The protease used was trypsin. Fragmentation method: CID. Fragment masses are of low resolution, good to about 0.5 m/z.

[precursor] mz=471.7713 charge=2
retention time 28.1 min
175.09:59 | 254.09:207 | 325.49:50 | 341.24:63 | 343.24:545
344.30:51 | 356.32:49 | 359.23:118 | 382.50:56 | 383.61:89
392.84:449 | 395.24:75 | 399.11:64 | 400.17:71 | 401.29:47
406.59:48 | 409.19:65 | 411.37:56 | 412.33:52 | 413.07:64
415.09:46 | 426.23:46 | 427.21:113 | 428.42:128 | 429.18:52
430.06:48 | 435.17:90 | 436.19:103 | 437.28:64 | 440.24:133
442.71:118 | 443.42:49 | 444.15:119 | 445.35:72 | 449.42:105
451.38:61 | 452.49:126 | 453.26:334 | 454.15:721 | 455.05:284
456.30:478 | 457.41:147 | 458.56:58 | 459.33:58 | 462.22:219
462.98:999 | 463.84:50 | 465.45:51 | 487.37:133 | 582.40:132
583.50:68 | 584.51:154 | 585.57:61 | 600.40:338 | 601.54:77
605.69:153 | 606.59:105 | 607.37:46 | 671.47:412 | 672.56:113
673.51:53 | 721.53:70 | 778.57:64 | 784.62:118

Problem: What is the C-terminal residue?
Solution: Arginine, symbol R.

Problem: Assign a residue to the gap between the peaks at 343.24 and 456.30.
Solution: Gap 113.06: leucine or isoleucine (L/I), residue mass 113.08.

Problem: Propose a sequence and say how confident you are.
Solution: GTISQLPAR - 99%

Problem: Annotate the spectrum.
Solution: [(175.09, "y1"), (343.24, "y3"), (456.30, "y4"), (584.51, "y5"), (671.47, "y6"), (784.62, "y7"), (392.84, "y7(2+)"), (359.23, "b4"), (487.37, "b5"), (600.40, "b6"), (341.24, "b4-18"), (582.40, "b6-18"), (462.98, "precursor-18(2+)"), (457.41, "y4 iso1"), (585.57, "y5 iso1"), (601.54, "b6 iso1"), (672.56, "y6 iso1")]